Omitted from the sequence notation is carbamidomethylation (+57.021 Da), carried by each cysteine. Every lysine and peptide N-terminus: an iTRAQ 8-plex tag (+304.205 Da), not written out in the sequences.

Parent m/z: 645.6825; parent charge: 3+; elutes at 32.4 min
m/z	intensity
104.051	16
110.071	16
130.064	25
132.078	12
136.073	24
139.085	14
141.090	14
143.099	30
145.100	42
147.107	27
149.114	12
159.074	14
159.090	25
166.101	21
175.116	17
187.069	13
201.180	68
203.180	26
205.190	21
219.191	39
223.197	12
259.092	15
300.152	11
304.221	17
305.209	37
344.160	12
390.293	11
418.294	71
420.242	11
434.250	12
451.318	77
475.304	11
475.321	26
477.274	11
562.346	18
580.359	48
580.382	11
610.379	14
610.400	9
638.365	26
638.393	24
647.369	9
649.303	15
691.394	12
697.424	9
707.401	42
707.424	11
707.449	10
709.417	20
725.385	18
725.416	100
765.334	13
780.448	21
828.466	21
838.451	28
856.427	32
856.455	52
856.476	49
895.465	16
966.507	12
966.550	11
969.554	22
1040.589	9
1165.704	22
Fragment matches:
mz,ion
451.318,y1
580.359,y2
709.417,y3
780.448,y4
895.465,y5
966.507,y6
418.294,b1
475.321,b2
638.393,b3
725.416,b4
856.455,b5
969.554,b6
1040.589,b7
562.346,y2-H2O
691.394,y3-H2O
707.401,b4-H2O
838.451,b5-H2O
610.379,a3
697.424,a4
828.466,a5
259.092,int EE
104.051,Imm-M
136.073,Imm-Y
Assignment: IGYSMIADAEEK
Match probability: 0.99
Chemical formula: C71[13C]14H139N19[15N]2O27S; Mass error: -1.2 ppm; Cleavages seen: 11 of 11; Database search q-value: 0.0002; Neutral mass: 1934.026 Da; Residues whose order the peaks leave open: none

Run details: The sample under study is from Arachis hypogaea. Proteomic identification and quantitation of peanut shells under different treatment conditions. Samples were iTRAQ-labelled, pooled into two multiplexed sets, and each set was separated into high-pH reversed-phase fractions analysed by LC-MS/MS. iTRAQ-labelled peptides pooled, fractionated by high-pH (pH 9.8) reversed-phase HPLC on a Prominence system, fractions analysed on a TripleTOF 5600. Recorded for this sample: run type: fraction series; material: shell; extract: high-pH reversed-phase peptide fraction; itraq channels: mixed treatment conditions. Digestion of the proteins employed trypsin. Note that the instrument was TripleTOF 5600.